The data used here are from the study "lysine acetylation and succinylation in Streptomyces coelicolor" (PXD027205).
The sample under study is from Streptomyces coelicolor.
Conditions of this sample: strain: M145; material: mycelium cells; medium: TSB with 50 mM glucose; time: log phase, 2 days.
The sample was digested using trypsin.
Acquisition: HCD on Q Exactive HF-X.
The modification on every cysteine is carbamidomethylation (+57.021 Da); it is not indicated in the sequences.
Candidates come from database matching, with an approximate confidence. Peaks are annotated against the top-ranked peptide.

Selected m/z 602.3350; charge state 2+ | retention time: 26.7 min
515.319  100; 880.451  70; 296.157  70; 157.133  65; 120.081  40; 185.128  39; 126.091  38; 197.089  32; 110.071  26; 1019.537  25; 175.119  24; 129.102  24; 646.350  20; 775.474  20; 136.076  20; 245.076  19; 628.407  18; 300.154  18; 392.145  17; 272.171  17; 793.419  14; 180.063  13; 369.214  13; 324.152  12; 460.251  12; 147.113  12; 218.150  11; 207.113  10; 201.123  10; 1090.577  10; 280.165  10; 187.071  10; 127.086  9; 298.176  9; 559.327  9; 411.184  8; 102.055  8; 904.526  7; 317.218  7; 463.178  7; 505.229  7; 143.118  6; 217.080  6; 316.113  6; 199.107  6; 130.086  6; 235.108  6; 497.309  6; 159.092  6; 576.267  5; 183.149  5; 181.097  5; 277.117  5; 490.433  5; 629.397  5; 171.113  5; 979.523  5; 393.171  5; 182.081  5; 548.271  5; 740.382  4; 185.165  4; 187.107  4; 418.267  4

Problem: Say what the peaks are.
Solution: 102.055 is immonium E; 120.081 is immonium F; 129.102 is y1-H2O; 130.086 is y1-NH3; 143.118 is int. VA-CO; 147.113 is y1; 157.133 is a2; 171.113 is int. VA; 181.097 is int. PT-H2O; 185.128 is b2; 187.071 is int. AD; 199.107 is int. PT; 201.123 is y2-NH3; 217.080 is int. DE-CO; 218.150 is y2; 245.076 is int. DE; 277.117 is int. EF; 280.165 is int. PTV-H2O; 298.176 is int. PTV; 300.154 is b3; 316.113 is int. ADE; 317.218 is y3; 369.214 is int. PTVA; 392.145 is int. DEF; 411.184 is b4-H2O; 418.267 is y4; 463.178 is int. ADEF; 497.309 is y5-H2O; 505.229 is int. DEFI; 515.319 is y5; 548.271 is a5; 576.267 is b5; 628.407 is y6; 775.474 is y7; 904.526 is y8; 1019.537 is y9; 1090.577 is y10

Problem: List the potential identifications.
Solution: LADEFIPTVAK (very strong, 99%)

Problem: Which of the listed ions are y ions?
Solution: y1, y2, y3, y4, y5, y6, y7, y8, y9 and y10.